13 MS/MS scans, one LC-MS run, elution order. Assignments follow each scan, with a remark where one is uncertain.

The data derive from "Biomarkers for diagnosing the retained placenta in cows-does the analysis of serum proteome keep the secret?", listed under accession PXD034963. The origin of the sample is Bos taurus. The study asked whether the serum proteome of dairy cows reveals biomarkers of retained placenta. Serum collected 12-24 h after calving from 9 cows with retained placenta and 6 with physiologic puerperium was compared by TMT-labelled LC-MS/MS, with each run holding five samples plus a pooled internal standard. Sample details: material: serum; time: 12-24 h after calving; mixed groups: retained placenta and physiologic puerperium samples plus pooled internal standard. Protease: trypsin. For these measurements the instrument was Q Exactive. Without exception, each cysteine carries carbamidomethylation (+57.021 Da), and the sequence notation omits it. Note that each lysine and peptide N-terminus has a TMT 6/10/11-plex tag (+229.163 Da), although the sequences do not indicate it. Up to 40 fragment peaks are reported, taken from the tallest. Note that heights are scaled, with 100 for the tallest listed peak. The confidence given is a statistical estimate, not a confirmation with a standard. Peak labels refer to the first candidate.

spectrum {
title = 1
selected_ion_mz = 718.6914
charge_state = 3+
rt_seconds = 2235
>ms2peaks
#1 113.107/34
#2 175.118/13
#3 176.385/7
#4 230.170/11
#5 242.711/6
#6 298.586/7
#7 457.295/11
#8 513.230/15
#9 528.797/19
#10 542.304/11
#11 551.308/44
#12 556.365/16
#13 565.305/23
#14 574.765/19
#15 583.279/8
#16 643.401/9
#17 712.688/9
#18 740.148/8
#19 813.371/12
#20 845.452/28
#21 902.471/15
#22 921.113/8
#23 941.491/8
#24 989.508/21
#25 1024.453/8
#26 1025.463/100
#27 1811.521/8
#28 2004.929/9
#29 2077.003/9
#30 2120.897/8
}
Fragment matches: nothing assigned
Candidates, best first: no confident match

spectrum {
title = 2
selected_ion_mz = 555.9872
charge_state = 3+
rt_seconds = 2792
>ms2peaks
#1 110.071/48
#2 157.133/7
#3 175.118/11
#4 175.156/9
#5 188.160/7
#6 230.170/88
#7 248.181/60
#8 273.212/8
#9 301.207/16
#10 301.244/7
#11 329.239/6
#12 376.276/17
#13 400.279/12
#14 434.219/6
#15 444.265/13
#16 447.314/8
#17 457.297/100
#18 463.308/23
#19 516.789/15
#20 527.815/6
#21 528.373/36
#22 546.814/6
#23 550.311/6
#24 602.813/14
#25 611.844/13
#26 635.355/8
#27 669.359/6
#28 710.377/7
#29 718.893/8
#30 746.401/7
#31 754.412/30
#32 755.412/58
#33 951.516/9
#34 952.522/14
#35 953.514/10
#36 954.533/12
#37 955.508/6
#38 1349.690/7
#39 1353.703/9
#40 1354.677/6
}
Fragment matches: nothing assigned
Candidates, best first: unidentified

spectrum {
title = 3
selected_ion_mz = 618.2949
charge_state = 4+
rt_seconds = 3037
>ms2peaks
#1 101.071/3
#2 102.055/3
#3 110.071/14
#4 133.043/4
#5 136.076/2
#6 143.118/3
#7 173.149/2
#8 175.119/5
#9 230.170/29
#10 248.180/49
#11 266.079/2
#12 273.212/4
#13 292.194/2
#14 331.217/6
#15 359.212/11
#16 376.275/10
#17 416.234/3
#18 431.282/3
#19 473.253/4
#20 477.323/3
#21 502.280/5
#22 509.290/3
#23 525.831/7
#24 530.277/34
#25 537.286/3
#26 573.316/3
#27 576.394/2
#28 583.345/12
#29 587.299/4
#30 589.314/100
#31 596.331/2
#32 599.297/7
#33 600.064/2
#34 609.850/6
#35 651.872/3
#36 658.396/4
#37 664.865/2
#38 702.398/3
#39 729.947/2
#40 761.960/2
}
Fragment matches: nothing assigned
Candidates, best first: unknown

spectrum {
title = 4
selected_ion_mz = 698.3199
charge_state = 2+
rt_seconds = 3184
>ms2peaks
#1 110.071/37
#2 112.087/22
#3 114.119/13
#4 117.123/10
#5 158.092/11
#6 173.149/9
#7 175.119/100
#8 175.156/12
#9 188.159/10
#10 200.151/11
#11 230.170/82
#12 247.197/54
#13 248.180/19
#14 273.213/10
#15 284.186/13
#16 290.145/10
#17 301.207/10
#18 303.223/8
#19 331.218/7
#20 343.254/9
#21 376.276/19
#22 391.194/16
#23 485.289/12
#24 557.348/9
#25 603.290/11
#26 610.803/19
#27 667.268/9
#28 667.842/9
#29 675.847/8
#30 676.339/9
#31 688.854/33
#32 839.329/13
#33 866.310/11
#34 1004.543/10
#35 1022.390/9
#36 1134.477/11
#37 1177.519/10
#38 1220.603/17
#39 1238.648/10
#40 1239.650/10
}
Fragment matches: nothing assigned
Candidates, best first: unassigned

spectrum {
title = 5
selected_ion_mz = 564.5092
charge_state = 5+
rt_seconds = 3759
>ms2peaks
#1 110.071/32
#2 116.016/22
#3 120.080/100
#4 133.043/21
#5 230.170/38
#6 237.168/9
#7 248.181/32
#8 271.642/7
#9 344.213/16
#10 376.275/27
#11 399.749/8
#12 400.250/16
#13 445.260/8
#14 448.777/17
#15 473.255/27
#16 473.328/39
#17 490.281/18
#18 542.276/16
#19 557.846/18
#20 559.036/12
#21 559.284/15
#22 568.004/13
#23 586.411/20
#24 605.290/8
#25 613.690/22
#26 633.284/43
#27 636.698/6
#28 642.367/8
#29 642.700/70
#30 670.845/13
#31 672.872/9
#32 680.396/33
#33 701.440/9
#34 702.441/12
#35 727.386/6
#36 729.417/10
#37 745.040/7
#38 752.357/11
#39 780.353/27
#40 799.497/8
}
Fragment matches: nothing assigned
Candidates, best first: none found

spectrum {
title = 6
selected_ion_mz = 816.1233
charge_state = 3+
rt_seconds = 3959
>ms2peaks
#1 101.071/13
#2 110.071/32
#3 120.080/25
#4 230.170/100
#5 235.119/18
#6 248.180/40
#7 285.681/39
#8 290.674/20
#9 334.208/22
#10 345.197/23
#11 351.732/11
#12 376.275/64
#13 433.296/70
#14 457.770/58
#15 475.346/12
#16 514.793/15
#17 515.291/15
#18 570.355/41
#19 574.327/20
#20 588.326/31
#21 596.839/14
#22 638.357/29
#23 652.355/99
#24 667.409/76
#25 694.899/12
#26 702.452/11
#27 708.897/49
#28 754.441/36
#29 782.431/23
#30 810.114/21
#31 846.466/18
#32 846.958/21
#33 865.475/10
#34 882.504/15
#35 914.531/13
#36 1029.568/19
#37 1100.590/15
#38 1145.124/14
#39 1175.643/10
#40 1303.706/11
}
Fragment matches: 230.170 is cleaved tag; 652.355 is b7^2+; 667.409 is y4; 433.296 is y2; 376.275 is y1; 457.770 is b4^2+; 708.897 is b8^2+; 570.355 is y3; 285.681 is y3^2+; 754.441 is y5; 110.071 is immonium H; 588.326 is b6^2+; 120.080 is immonium F; 782.431 is b9^2+; 345.197 is b1; 334.208 is y4^2+; 810.114 is prec-NH3^3+; 1029.568 is y7; 235.119 is int PH; 846.466 is b10^2+; 515.291 is y7^2+; 514.793 is b5^2+; 882.504 is y6; 101.071 is immonium Q; 914.531 is b4; 702.452 is b2; 1303.706 is b7; 351.732 is b2^2+; 865.475 is y6-NH3; 1175.643 is b6
Candidates, best first:
- DKPDNFQLFQSPHGK with an M+1 precursor (very likely)
Bond coverage: 13 of 14 | Order taken from the database: P3-D4

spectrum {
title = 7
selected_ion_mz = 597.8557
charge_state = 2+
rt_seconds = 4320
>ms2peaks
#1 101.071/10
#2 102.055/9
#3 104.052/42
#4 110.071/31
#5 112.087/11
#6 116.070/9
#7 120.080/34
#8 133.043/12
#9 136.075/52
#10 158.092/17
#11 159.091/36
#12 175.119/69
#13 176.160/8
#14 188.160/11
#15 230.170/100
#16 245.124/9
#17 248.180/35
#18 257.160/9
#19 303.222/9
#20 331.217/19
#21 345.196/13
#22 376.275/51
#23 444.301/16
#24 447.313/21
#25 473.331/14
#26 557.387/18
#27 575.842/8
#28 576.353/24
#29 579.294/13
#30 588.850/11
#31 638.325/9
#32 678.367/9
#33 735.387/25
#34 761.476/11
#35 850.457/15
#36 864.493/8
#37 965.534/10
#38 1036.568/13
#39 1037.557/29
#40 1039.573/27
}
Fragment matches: 230.170 is cleaved tag; 175.119 is y1; 120.080 is immonium F; 331.217 is b1; 158.092 is y1-NH3; 444.301 is y3; 133.043 is immonium C(cam); 588.850 is prec-H2O^2+; 112.087 is immonium R-NH3; 303.222 is a1; 864.493 is b5
Candidates, best first:
- TCLFLRR (long shot)

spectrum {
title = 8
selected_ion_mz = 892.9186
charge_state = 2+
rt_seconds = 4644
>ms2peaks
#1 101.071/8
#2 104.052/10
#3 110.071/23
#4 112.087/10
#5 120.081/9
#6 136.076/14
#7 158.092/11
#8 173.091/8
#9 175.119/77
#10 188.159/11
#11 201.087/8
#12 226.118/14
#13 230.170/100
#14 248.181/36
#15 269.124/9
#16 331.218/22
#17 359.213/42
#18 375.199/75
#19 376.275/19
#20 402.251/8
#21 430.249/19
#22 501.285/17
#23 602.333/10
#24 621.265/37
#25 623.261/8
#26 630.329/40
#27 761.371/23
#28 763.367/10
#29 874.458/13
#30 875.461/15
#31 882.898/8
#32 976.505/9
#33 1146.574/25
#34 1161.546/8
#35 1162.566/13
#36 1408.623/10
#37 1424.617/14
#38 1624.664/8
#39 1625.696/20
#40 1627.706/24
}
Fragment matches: nothing assigned
Candidates, best first: none found
A peptide near this m/z would explain some peaks: EAAEMLTADMDAER, 2+, precursor 891.42. Ions: 175.119 is y1; 375.199 is y3; 430.249 is b2; 501.285 is b3; 621.265 is y5; 630.329 is b4; 761.371 is b5; 874.458 is b6

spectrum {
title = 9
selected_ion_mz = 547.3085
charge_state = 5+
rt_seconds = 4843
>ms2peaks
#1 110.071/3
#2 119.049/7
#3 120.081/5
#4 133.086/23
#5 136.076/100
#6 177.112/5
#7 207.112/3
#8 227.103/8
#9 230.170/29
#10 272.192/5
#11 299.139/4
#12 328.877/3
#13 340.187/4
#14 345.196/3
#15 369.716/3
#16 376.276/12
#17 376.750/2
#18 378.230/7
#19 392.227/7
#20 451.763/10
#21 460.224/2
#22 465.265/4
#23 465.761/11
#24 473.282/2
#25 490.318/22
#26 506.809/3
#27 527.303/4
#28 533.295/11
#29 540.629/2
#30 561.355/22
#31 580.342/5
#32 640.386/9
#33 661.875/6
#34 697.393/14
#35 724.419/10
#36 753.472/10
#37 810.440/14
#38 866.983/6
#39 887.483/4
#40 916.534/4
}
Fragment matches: nothing assigned
Candidates, best first: not identified

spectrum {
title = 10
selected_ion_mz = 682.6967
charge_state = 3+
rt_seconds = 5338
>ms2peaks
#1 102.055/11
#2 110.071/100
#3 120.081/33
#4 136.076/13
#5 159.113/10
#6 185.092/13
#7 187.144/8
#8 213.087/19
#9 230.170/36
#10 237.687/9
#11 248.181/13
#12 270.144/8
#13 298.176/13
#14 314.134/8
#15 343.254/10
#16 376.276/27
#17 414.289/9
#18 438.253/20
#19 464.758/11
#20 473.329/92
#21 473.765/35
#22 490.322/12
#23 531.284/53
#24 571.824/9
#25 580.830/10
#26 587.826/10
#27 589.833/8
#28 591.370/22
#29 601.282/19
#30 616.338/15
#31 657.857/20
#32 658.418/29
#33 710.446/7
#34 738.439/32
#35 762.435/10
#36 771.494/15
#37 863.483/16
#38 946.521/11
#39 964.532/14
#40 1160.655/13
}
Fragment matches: nothing assigned
Candidates, best first: none found

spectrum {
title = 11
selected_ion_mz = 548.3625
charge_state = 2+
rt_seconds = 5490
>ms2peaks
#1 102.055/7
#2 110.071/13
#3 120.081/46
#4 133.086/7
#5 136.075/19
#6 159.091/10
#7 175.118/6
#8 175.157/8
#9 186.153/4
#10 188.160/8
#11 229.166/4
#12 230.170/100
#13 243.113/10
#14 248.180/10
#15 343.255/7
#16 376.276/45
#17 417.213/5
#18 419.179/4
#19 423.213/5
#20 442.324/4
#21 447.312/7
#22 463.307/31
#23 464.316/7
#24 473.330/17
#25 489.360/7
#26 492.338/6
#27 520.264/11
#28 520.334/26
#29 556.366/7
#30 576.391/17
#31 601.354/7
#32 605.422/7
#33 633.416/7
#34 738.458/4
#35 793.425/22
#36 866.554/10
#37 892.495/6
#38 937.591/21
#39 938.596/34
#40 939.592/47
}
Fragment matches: nothing assigned
Candidates, best first: unknown

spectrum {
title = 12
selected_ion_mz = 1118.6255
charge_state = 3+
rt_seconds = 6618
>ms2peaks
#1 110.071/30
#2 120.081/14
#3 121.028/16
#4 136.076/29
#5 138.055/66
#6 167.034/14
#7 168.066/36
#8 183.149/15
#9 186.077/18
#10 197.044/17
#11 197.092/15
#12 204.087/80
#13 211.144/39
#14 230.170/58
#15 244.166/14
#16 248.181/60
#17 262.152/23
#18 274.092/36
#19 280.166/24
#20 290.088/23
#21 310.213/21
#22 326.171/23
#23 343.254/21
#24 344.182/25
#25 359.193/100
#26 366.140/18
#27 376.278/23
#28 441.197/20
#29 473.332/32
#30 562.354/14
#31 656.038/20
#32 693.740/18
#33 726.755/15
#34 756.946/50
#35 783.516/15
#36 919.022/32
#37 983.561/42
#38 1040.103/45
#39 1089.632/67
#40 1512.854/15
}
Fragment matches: nothing assigned
Candidates, best first: no confident match

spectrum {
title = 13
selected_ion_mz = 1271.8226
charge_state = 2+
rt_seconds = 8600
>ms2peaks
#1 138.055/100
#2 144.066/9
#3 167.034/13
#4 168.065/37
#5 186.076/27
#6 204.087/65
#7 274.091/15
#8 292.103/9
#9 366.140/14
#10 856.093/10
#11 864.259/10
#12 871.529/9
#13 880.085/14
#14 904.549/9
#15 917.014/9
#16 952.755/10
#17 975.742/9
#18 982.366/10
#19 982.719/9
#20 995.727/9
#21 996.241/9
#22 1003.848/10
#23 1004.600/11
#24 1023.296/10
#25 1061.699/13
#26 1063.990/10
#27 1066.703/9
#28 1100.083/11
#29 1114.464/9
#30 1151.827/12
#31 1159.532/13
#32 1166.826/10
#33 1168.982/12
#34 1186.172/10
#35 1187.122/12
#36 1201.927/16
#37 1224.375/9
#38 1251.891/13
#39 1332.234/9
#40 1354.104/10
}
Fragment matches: nothing assigned
Candidates, best first: unassigned